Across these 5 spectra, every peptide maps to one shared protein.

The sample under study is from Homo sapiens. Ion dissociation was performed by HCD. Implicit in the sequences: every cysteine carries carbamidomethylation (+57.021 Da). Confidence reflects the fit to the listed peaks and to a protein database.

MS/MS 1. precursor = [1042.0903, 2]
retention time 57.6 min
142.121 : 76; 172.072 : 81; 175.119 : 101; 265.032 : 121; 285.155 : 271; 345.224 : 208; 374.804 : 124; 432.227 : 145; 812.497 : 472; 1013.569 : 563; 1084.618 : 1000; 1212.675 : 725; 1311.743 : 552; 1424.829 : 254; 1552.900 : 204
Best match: NGIFVQLVQANSPASLVGLR
Confidence: 99%
Peak annotations: [(172.07, "b2+"), (175.12, "y1+"), (285.16, "b3+"), (345.22, "y3+"), (432.23, "b4+"), (812.50, "y8+"), (1013.57, "y10+"), (1084.62, "y11+"), (1212.68, "y12+"), (1311.74, "y13+"), (1424.83, "y14+"), (1552.90, "y15+")]

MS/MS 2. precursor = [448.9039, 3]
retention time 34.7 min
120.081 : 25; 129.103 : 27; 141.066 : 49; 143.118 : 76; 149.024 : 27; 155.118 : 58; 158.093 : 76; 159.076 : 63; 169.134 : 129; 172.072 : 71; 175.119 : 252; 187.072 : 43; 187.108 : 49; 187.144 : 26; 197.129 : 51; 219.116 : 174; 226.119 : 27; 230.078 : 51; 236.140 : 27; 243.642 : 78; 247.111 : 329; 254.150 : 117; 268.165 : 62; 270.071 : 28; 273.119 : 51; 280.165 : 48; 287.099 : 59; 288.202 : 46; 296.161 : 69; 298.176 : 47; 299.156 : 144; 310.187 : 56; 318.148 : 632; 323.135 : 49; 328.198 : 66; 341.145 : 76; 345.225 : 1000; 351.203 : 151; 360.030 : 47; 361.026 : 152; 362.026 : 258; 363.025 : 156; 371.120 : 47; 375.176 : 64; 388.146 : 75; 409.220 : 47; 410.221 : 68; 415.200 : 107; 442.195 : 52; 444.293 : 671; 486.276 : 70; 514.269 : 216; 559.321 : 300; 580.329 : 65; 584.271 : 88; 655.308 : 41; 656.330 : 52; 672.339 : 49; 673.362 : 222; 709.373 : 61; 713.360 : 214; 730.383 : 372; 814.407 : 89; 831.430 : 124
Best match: M(+15.99)VAPVTGNDVGIR
Confidence: 99%
Peak annotations: [(141.07, "internal TG-H2O"), (158.09, "y1-NH3+"), (159.08, "internal TG"), (169.13, "internal PV-CO"), (172.07, "internal GN"), (175.12, "y1+"), (197.13, "internal PV"), (219.12, "a2+"), (230.08, "internal ND"), (247.11, "b2+"), (254.15, "b3-CH4SO+"), (268.17, "internal VAP"), (273.12, "internal TGN"), (280.17, "y5++"), (287.10, "internal GND"), (288.20, "y2+"), (298.18, "internal PVT"), (318.15, "b3+"), (328.20, "y3-NH3+"), (345.23, "y3+"), (351.20, "b4-CH4SO+"), (388.15, "internal TGND"), (415.20, "b4+"), (444.29, "y4+"), (486.28, "a5+"), (514.27, "b5+"), (559.32, "y5+"), (584.27, "internal PVTGND"), (656.33, "y6-NH3+"), (672.34, "b7+"), (673.36, "y6+"), (713.36, "y7-NH3+"), (730.38, "y7+"), (814.41, "y8-NH3+"), (831.43, "y8+")]

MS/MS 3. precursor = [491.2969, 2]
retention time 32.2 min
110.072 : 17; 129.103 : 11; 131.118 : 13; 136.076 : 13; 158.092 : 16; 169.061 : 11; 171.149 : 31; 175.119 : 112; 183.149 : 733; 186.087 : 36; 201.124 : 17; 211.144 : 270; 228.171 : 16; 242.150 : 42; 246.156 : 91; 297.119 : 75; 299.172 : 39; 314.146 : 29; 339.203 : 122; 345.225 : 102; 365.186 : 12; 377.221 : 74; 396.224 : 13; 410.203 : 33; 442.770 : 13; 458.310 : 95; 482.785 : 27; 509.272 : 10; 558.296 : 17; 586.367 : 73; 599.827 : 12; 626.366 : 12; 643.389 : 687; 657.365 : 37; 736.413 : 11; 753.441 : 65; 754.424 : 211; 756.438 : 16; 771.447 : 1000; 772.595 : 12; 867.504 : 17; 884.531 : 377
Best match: PLQGQLVAR
Confidence: 99%
Peak annotations: [(158.09, "y1-NH3+"), (175.12, "y1+"), (183.15, "a2+"), (186.09, "internal QG"), (211.14, "b2+"), (242.15, "internal LQ"), (246.16, "y2+"), (299.17, "internal LQG"), (314.15, "internal QGQ"), (339.20, "b3+"), (345.23, "y3+"), (396.22, "b4+"), (442.77, "y8++"), (458.31, "y4+"), (482.79, "precursor-NH3++"), (586.37, "y5+"), (626.37, "y6-NH3+"), (643.39, "y6+"), (754.42, "y7-NH3+"), (771.45, "y7+"), (867.50, "y8-NH3+"), (884.53, "y8+")]

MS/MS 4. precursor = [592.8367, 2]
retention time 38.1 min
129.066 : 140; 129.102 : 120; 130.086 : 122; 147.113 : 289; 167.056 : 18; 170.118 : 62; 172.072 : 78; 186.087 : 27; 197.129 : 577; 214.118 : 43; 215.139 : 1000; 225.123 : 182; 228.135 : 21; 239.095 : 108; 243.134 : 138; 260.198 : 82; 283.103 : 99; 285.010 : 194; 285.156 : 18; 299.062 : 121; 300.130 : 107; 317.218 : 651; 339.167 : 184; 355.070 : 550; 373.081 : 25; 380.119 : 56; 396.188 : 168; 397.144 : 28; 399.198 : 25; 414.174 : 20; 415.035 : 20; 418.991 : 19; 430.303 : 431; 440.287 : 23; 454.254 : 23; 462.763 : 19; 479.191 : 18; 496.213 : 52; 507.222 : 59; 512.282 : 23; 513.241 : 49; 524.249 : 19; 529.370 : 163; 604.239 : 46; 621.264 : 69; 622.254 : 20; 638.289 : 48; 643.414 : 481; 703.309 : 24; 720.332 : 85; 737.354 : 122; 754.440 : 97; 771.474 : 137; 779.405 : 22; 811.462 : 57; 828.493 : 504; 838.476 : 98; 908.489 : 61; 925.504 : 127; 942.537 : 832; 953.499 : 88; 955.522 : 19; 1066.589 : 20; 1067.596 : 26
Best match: EINGQNVIGLK
Confidence: 99%
Peak annotations: [(129.10, "y1-H2O+"), (130.09, "y1-NH3+"), (147.11, "y1+"), (172.07, "internal NG"), (186.09, "internal GQ"), (214.12, "internal NV"), (215.14, "a2+"), (225.12, "b2-H2O+"), (228.14, "internal IN"), (243.13, "b2+"), (260.20, "y2+"), (285.16, "internal ING"), (300.13, "internal NGQ"), (317.22, "y3+"), (339.17, "b3-H2O+"), (396.19, "b4-H2O+"), (399.20, "internal GQNV"), (414.17, "internal NGQN"), (430.30, "y4+"), (524.25, "b5-H2O+"), (529.37, "y5+"), (638.29, "b6-H2O+"), (643.41, "y6+"), (737.35, "b7-H2O+"), (754.44, "y7-NH3+"), (771.47, "y7+"), (811.46, "y8-NH3+"), (828.49, "y8+"), (925.50, "y9-NH3+"), (942.54, "y9+")]

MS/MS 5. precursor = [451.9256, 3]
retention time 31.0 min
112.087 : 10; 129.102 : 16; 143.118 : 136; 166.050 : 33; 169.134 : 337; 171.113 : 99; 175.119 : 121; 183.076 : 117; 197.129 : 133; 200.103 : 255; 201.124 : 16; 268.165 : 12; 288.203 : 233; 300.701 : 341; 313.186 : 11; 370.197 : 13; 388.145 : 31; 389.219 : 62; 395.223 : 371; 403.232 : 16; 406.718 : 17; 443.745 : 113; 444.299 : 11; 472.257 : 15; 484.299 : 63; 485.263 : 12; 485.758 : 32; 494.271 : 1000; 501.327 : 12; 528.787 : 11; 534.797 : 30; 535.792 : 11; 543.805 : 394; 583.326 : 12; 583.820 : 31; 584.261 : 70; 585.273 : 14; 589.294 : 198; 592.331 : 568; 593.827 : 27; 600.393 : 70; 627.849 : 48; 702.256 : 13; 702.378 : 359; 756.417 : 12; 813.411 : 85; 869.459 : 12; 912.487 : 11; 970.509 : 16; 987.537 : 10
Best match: VAPVTGNDVGIRR
Confidence: 99%
Peak annotations: [(112.09, "Imm-R-NH3"), (143.12, "a2+"), (169.13, "internal PV-CO"), (171.11, "b2+"), (175.12, "y1+"), (197.13, "internal PV"), (201.12, "internal VT"), (268.17, "b3+"), (300.70, "y5++"), (388.15, "internal TGND"), (395.22, "y11+++"), (406.72, "y7-NH3++"), (443.75, "y8++"), (484.30, "y4-NH3+"), (485.26, "y9-H2O++"), (485.76, "y9-NH3++"), (494.27, "y9++"), (501.33, "y4+"), (534.80, "y10-H2O++"), (543.81, "y10++"), (583.33, "y11-H2O++"), (583.82, "y11-NH3++"), (592.33, "y11++"), (600.39, "y5+"), (627.85, "y12++"), (869.46, "y8-NH3+"), (970.51, "y9-NH3+"), (987.54, "y9+")]

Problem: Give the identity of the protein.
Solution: Syntenin-1 (SDCBP, O00560).

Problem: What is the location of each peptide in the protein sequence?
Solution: PLQGQLVAR (77-85), MVAPVTGNDVGIR (92-104), VAPVTGNDVGIRR (93-105), NGIFVQLVQANSPASLVGLR (134-153), EINGQNVIGLK (240-250).

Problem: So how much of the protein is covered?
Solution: Covered: 54 of 298 residues = 18%.